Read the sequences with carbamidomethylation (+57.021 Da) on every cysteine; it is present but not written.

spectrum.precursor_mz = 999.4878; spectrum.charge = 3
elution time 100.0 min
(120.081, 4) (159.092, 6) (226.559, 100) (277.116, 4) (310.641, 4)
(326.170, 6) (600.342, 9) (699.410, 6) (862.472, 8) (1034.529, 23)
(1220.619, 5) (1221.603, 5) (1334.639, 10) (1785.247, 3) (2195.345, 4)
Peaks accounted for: y6 = 600.342, y7 +V = 699.410, y8 +Y = 862.472, y10 +GD = 1034.529, y12 +NW = 1334.639, b2 +FE = 277.116, int. PDI = 326.170, immonium F = 120.081, immonium W = 159.092
Likeliest peptide: FEPDIWLAFSDDLINWGDYVSIAGPR (confidence 90%)
Modified residues: none | Molecular formula: C141H198N32O41 | Explained intensity: 39% | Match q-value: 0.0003 | Protein: Glycosidase (ENT72_02570, A0A172T3H6) | Order taken from the database: F1-E2, P3-I14, N15-W16, G17-D18, S21-R26

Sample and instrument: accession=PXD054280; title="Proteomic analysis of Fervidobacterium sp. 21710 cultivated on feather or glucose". The study asks which enzymes the thermophilic anaerobic bacterium Fervidobacterium sp. 21710 uses to degrade chicken feather keratin. Cells were grown with feather or glucose as sole carbon source, and both the cellular proteome and the exoproteome were analysed by label-free shotgun proteomics and compared between feather and glucose cultures. The sample: organism: Fervidobacterium sp; strain: DSM 21710; genome: CP126500. Proteolysis was carried out with trypsin. Spectrometer: Orbitrap Exploris 480.